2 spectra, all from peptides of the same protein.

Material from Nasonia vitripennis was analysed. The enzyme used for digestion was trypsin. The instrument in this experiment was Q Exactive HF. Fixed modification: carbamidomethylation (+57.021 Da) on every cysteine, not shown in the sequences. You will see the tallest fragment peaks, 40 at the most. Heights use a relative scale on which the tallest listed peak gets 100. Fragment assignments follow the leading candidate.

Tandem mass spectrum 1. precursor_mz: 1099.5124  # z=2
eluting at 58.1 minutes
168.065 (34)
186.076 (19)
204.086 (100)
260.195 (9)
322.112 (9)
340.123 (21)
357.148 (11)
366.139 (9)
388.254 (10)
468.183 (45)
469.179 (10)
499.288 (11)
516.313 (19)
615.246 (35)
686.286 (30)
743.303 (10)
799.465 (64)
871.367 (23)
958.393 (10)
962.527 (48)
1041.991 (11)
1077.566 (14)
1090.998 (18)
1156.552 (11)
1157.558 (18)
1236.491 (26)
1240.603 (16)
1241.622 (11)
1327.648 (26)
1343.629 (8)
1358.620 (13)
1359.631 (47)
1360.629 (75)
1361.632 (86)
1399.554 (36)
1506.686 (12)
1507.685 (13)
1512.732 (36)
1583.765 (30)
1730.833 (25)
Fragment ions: y7 (799.465) | y8 (962.527) | b4 (468.183) | y13 (1512.732) | b12 (1399.554) | b5 (615.246) | b6 (686.286) | y14 (1583.765) | b11 (1236.491) | y11 (1327.648) | y15 (1730.833) | b8 (871.367) | b3 (340.123) | y4 (516.313) | p-NH3 2+ (1090.998) | y10 (1240.603) | y9 (1077.566) | y18 2+ (1041.991) | y4-NH3 (499.288) | y3 (388.254) | b9 (958.393) | b7 (743.303) | y2 (260.195) | b3-H2O (322.112)
Match: N[Deamidated]SHQFAGQSYDYPSVQQLK [firm, 98%]

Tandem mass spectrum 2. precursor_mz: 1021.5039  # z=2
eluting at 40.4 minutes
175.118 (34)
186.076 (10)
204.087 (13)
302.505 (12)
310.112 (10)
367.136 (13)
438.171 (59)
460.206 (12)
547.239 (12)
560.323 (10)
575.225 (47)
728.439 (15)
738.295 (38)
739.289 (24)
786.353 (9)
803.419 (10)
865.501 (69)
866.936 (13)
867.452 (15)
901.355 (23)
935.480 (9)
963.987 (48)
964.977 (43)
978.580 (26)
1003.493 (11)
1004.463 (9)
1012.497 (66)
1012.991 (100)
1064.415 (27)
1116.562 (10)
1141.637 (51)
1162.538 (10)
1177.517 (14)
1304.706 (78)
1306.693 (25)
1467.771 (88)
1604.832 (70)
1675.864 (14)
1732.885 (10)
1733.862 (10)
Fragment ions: p-NH3 2+ (1012.991) | y11 (1467.771) | y10 (1304.706) | y12 (1604.832) | y7 (865.501) | p-H2O 2+ (1012.497) | b5 (438.171) | y9 (1141.637) | y16 2+ (963.987) | b6 (575.225) | b7 (738.295) | y1 (175.118) | b9 (1064.415) | y8 (978.580) | b8 (901.355) | y6 (728.439) | b10 (1177.517) | y13 (1675.864) | y14 2+ (866.936) | b4 (367.136) | a6 (547.239) | b3 (310.112) | y14 (1732.885) | y15 2+ (935.480)
Match: N[Deamidated]GHGAHYYYIHQQLLAR [firm, 98%]

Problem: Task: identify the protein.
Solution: Uncharacterized protein (A0A7M7G0T6).

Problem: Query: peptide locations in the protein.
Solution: NGHGAHYYYIHQQLLAR (260-276), NSHQFAGQSYDYPSVQQLK (573-591).

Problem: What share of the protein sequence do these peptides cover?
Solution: Sequence coverage: 36/877 residues, 4%.